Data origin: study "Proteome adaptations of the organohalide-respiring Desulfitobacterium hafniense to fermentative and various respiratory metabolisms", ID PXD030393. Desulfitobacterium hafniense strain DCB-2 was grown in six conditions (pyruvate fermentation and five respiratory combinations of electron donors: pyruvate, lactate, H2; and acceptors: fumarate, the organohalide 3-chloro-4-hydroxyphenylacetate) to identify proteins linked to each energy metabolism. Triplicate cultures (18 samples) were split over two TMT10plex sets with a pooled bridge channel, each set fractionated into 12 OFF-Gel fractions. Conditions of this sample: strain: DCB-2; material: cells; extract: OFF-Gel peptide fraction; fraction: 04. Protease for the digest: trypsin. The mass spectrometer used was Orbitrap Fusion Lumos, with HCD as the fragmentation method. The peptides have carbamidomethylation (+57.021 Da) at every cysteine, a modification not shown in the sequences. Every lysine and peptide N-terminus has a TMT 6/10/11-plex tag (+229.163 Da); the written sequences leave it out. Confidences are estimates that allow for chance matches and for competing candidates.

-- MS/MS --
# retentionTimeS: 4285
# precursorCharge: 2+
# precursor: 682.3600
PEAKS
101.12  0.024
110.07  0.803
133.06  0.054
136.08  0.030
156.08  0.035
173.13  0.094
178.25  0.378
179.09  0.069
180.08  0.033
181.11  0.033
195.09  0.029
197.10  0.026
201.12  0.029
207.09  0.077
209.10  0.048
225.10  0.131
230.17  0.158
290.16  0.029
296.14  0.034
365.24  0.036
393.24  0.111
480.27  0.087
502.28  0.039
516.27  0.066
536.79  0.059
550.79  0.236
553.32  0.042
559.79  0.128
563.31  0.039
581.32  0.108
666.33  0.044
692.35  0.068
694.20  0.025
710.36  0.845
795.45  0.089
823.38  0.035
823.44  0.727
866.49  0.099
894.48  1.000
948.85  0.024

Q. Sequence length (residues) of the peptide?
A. It contains 10 residues.

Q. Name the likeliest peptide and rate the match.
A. YSTELAHSIN [0.99]

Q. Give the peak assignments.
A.
imm(H): 110.07
y1: 133.06
imm(Y): 136.08
int SI-CO: 173.13
int AH-CO: 181.11
int HS-CO: 197.10
int SI: 201.12
int HS-H2O: 207.09
int AH: 209.10
int HS: 225.10
tag ion: 230.17
int AHS: 296.14
a1: 365.24
b1: 393.24
b2: 480.27
b7(2+): 516.27
b8-H2O(2+): 550.79
a3: 553.32
b8(2+): 559.79
b3-H2O: 563.31
b3: 581.32
b4-H2O: 692.35
b4: 710.36
a5: 795.45
b5: 823.44
a6: 866.49
b6: 894.48

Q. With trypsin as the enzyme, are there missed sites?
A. No missed sites.